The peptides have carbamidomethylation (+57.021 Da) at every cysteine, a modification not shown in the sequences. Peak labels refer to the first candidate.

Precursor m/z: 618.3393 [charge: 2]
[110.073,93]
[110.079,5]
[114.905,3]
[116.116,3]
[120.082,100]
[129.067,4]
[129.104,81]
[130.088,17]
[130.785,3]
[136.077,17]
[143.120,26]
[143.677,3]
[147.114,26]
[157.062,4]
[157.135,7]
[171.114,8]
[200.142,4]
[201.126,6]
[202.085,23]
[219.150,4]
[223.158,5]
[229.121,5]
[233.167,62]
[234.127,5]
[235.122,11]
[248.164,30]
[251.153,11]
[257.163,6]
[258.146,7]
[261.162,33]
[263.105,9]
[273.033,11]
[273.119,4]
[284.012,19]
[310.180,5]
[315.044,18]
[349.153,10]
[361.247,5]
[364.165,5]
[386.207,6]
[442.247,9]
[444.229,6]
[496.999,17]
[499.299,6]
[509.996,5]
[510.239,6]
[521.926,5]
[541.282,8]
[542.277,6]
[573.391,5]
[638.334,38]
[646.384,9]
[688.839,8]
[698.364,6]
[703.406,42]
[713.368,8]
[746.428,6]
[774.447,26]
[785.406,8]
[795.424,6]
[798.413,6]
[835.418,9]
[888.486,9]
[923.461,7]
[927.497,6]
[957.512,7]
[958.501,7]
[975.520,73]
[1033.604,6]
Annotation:
120.082 F immonium
129.067 AG internal
129.104 y1-H2O
130.088 y1-NH3
147.114 y1
201.126 LS internal
202.085 SN internal
229.121 DL internal
233.167 a2
248.164 y2
261.162 b2
361.247 y3
386.207 LSNA internal
444.229 b4-H2O
646.384 y6
703.406 y7
774.447 y8
888.486 y9
957.512 y10-H2O
958.501 y10-NH3
975.520 y10
Assignment: FLSNAGGDLITK
Chance of being right: 99%
Molecular formula: C55H90N14O18; Theoretical neutral mass: 1234.6558 Da; Mass error: +6.7 ppm; Cleavages seen: 8 of 11; Observed mass: 1234.664 Da; Order not fixed by the main ion series: F1-L2, G7-L9
Probable second peptide in the scan: GLKSNFVHLFVSTLHFPHEQK, charge 4, m/z 617.09; its peaks: b2 171.114, y4 541.282, y5 638.334, b7 746.428, y6 785.406

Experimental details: Organism of origin: Homo sapiens. Fragmentation mode: HCD.